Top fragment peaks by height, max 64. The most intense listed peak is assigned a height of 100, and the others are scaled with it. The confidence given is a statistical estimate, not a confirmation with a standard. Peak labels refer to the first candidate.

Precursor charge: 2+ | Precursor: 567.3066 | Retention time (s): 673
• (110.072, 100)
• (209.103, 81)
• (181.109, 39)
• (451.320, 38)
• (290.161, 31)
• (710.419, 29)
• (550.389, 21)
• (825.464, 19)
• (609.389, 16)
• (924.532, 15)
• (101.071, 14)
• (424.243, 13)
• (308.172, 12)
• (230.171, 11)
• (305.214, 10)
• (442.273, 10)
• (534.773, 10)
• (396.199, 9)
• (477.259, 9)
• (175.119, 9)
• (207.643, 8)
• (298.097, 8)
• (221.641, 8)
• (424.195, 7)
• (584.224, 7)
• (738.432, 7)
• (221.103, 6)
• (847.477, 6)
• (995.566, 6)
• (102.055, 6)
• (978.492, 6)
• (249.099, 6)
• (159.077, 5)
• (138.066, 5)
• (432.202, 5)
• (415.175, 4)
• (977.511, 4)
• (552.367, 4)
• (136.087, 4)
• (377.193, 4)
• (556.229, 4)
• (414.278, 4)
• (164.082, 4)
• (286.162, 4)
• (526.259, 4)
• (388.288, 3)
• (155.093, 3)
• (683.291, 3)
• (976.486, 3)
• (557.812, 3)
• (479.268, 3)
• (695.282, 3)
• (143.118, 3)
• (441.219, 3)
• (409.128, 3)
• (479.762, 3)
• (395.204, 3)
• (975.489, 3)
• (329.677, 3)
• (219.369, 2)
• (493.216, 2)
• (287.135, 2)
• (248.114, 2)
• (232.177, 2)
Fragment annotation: y1 +K[+304.2071] (451.320), y2 +V (550.389), y3 +C[+57.0215] (710.419), y4 +H (847.477), y4(2+) (424.243), b2 +SA (159.077), b3 +Q (287.135), b4 +H (424.195), b5 +C[+57.0215] (584.224), b6 +V (683.291), y5-17(2+) (479.762), a4 (396.199), a5 (556.229), immonium Q (101.071), immonium H (110.072), whole tag (305.214)
Proposed peptides:
#1 SAQHC[+57.0215]VK[+304.2071] (fairly confident, 95%)
Calculated monoisotopic mass: 1132.5984 Da; Mass error: +0.2 ppm; Cleavages seen: 5 of 6; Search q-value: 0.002; Observed mass: 1132.599 Da

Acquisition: Source organism: Arabidopsis thaliana. Sample conditions: material: seedlings; medium: MS solid medium. Digestion enzyme: trypsin. The instrument was Q Exactive HF, and the fragmentation method was HCD.